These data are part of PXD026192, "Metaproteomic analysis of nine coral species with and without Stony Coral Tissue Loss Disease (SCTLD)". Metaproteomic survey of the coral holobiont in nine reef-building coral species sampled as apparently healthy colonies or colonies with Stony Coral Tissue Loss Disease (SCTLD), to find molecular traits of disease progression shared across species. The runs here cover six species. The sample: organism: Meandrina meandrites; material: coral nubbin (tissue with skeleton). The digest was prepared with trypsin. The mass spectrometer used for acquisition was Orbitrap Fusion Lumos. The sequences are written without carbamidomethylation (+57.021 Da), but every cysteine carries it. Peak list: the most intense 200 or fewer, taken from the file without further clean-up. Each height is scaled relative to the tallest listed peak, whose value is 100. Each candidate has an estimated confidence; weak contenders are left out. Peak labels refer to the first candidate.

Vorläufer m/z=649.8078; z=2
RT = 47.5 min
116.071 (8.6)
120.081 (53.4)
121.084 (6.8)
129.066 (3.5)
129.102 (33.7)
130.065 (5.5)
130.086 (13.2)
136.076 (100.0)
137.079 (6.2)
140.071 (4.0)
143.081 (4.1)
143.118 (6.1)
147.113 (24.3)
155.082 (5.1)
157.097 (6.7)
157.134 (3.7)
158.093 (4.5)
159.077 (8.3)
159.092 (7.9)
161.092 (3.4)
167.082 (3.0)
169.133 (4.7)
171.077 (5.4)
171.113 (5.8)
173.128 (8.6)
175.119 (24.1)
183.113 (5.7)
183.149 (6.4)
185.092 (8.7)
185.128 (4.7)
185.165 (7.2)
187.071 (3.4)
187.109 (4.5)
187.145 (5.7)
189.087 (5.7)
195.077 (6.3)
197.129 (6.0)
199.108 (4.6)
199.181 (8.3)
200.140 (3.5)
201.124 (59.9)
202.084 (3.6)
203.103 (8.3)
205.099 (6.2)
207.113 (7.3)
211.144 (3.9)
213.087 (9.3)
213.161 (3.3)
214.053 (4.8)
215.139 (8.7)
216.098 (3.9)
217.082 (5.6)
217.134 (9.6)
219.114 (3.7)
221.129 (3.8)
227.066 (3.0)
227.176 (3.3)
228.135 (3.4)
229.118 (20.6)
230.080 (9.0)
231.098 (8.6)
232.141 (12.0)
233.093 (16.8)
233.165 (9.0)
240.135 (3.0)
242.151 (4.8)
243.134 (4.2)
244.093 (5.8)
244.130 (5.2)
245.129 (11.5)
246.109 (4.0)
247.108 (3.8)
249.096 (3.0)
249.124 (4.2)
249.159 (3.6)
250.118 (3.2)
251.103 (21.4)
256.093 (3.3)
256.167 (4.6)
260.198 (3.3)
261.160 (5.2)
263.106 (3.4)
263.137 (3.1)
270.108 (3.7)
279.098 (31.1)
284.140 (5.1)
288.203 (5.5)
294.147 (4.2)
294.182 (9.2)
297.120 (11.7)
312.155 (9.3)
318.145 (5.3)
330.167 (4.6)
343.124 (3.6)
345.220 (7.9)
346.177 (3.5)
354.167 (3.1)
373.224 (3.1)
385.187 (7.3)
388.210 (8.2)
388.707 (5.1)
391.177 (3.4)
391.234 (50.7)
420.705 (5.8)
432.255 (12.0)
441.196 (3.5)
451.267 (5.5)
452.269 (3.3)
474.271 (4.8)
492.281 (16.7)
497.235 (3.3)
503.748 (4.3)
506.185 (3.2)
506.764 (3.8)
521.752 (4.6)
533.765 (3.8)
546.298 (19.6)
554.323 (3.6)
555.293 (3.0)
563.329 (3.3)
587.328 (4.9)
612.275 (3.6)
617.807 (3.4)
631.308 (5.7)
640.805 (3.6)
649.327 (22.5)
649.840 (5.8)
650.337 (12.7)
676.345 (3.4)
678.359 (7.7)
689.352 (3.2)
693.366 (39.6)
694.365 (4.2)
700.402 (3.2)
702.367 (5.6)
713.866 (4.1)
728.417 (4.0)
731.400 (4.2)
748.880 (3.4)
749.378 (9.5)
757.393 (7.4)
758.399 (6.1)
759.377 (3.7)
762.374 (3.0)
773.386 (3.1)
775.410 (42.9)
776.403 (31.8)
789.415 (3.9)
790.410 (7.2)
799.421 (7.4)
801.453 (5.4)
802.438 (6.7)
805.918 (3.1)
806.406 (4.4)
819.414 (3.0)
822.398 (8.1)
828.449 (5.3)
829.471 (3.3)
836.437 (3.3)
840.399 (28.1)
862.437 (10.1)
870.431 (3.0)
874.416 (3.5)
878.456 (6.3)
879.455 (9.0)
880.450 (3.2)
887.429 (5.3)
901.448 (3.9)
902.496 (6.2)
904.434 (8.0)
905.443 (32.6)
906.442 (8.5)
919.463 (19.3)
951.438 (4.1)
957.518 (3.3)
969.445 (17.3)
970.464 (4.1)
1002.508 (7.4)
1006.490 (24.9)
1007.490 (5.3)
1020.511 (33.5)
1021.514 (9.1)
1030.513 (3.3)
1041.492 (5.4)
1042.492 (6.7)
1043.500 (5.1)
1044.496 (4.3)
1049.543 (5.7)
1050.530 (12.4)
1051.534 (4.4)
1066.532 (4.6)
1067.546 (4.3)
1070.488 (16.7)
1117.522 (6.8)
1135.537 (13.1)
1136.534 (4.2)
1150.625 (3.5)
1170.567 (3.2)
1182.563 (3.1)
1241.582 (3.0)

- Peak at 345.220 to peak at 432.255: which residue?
  The interval measures 87.035 and matches serine (S), residue mass 87.032.

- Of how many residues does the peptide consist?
  11 residues.

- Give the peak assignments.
  120.081 = F immonium | 121.084 = F immonium isotope | 158.093 = y1-NH3 | 175.119 = y1 | 201.124 = a2 | 229.118 = b2 | 232.141 = y2 | 312.155 = b3-H2O | 330.167 = b3 | 345.220 = y3 | 388.707 = y7-CH4SO++ | 420.705 = y7++ | 432.255 = y4 | 441.196 = b4-H2O | 546.298 = y5 | 617.807 = p-CH4SO++ | 640.805 = p-H2O++ | 676.345 = y6-NH3 | 693.366 = y6 | 694.365 = y6 isotope | 776.403 = y7-CH4SO | 822.398 = y7-H2O | 840.399 = y7 | 905.443 = y8-CH4SO | 906.442 = y8-CH4SO isotope | 951.438 = y8-H2O | 969.445 = y8 | 1006.490 = y9-CH4SO | 1007.490 = y9-CH4SO isotope | 1070.488 = y9

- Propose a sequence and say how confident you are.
  DLTEM[Oxidation]FNSLGR, 99%

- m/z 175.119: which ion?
  You are looking at y1 at m/z 175.119, which corresponds to the last residue (R), charge 1+.

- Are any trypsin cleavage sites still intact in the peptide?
  Zero missed sites.

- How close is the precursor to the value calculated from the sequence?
  The calculated m/z is 649.8059, so the error is +2.9 ppm.

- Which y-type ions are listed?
  y1, y2, y3, y4, y5, y6, y7, y8 and y9.